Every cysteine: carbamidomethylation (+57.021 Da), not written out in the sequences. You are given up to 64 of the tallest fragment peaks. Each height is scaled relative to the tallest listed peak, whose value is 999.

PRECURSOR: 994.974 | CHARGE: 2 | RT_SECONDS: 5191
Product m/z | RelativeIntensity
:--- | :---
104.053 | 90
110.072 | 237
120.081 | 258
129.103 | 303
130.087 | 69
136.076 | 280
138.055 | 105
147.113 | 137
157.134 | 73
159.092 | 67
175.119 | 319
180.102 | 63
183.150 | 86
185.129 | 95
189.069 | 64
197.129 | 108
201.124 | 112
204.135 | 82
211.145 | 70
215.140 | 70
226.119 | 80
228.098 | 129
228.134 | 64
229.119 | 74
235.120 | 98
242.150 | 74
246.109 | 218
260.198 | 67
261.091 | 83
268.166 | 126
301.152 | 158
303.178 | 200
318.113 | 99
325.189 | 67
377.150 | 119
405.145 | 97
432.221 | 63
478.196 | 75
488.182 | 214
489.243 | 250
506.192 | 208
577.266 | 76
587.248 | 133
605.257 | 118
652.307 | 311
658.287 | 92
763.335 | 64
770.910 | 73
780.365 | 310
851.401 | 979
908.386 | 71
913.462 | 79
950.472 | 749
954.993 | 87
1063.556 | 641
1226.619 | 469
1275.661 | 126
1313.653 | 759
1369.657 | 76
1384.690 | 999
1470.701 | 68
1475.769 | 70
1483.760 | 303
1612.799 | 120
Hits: {"TSGMEVASYLVAQYGEQR": "very strong"}
Modified residues: none; Bonds covered: 15 of 17; Stretches of unproven order: T1-G3
Identified fragments: 1384.69 -> y12, 851.40 -> y7, 1313.65 -> y11, 950.47 -> y8, 1063.56 -> y9, 1226.62 -> y10, 175.12 -> y1, 652.31 -> y5, 780.37 -> y6, 1483.76 -> y13, 136.08 -> imm(Y), 489.24 -> y4, 246.11 -> b3, 488.18 -> b5-H2O, 506.19 -> b5, 303.18 -> y2, 587.25 -> b6-H2O, 228.10 -> b3-H2O, 1612.80 -> y14, 377.15 -> b4, 605.26 -> b6, 201.12 -> int(EV-CO), 318.11 -> int(GME), 405.15 -> int(SGME), 658.29 -> b7-H2O, 104.05 -> imm(M), 261.09 -> int(ME), 577.27 -> a6, 478.20 -> a5, 229.12 -> int(EV), 908.39 -> b9-H2O, 763.34 -> b8, 189.07 -> int(GM), 432.22 -> y3

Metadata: organism=Homo sapiens. Sample conditions: material: bladder tissue; method: LC-MS/MS, Q Exactive HF. Proteolysis was carried out with trypsin. Fragmentation = HCD.